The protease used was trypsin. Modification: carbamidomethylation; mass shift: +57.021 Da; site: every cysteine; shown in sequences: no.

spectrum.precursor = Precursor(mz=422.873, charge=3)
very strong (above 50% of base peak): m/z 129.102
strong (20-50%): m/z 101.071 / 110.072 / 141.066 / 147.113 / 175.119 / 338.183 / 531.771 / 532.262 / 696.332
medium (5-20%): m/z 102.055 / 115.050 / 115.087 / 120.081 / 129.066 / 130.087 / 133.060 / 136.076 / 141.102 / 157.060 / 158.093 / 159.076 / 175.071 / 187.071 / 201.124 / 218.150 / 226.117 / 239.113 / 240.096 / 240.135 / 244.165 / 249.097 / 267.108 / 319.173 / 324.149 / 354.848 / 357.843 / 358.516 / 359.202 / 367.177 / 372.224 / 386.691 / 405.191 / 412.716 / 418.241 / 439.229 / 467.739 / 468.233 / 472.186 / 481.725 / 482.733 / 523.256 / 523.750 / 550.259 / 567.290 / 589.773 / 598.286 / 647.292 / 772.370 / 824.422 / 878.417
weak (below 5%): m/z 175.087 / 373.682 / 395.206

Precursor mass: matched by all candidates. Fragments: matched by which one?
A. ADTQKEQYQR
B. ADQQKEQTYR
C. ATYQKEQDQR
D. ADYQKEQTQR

It's B: ADQQKEQTYR. The b and y ions that match come to 3 for A, 9 for B, 2 for C and 3 for D.

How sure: high
Explained peaks: imm Q = 101.071, imm E = 102.055, imm Y = 136.076, y1-NH3+ = 158.093, a2+ = 159.076, y1+ = 175.119, b2+ = 187.071, y2+ = 338.183, y6++ = 412.716, y3+ = 439.229, y7-H2O++ = 467.739, y7-NH3++ = 468.233, y8-H2O++ = 531.771, y8-NH3++ = 532.262, y4-NH3+ = 550.259, y4+ = 567.290, y9-NH3++ = 589.773, y9++ = 598.286, y5+ = 696.332, y6+ = 824.422